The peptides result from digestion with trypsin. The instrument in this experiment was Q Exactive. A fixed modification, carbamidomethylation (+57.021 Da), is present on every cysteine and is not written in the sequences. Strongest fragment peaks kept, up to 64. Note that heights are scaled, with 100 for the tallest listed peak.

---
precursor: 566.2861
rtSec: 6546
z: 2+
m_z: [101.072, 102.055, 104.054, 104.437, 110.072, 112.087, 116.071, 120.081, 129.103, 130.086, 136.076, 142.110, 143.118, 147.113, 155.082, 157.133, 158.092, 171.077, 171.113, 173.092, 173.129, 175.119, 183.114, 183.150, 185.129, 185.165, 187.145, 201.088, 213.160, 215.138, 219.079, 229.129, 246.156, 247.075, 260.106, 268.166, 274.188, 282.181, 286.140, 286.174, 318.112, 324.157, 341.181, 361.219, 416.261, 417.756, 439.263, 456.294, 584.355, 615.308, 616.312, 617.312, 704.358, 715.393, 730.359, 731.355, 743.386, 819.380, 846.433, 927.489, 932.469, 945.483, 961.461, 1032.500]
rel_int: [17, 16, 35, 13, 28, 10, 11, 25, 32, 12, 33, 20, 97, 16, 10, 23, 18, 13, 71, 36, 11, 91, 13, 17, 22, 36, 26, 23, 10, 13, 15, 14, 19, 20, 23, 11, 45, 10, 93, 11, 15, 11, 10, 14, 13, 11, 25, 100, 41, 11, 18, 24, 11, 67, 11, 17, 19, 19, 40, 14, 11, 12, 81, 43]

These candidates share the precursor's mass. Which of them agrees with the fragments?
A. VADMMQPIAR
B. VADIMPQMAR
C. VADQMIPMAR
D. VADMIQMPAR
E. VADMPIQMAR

A
b and y ions matched to peaks: 10 for A, 7 for B, 7 for C, 8 for D and 8 for E.

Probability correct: 99%
What each peak is: 456.294 is y4+; 143.118 is a2+; 286.140 is b3+; 175.119 is y1+; 961.461 is y8+; 171.113 is b2+; 715.393 is y6+; 1032.500 is y9+; 584.355 is y5+; 846.433 is y7+; 104.054 is imm. M; 439.263 is y4-NH3+; 157.133 is int(IA-CO); 260.106 is int(MQ); 185.129 is int(IA); 247.075 is int(DM); 246.156 is y2+; 158.092 is y1-NH3+; 101.072 is imm. Q; 219.079 is int(DM-CO); 318.112 is int(ADM); 229.129 is y2-NH3+; 112.087 is imm. R-NH3; 282.181 is int(PIA)